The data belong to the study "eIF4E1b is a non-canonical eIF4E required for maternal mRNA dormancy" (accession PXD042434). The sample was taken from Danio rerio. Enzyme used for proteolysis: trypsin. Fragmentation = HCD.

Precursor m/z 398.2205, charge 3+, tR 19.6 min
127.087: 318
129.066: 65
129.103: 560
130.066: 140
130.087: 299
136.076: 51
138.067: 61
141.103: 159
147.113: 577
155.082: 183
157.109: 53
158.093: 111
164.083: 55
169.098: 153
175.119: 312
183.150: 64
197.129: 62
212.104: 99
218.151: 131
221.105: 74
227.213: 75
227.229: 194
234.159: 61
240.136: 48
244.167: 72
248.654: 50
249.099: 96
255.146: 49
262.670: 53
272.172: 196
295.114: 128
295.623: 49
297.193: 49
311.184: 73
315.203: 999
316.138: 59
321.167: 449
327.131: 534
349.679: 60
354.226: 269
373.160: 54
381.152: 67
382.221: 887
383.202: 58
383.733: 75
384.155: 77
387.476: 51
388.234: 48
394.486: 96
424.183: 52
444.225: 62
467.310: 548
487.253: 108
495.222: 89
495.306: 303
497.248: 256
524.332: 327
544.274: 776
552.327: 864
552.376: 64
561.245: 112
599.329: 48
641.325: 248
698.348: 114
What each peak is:
127.087: internal PG-CO
129.066: internal GA
129.103: y(1)-H2O
130.087: y(1)-NH3
141.103: internal PA-CO
147.113: y(1)
155.082: internal PG
169.098: internal PA
212.104: internal GPG
218.151: y(2)
297.193: y(3)-H2O
311.184: b(3)
315.203: y(3)
321.167: y(7)²⁺
327.131: internal PGGD
349.679: y(8)²⁺
354.226: a(4)
382.221: b(4)
424.183: internal PGGDP
467.310: a(5)
487.253: y(5)
495.222: internal PGGDPA
495.306: b(5)
524.332: a(6)
544.274: y(6)
552.327: b(6)
641.325: y(7)
698.348: y(8)
Best match: RPGALGPGGDPAK - 99%
Mods: none
Elemental formula: C51H85N17O16
Theoretical neutral mass: 1191.6360 Da
Mass error: +3.1 ppm
Matched intensity: 75%
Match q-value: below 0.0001
Protein's organism: Danio rerio
Neutral mass: 1191.640 Da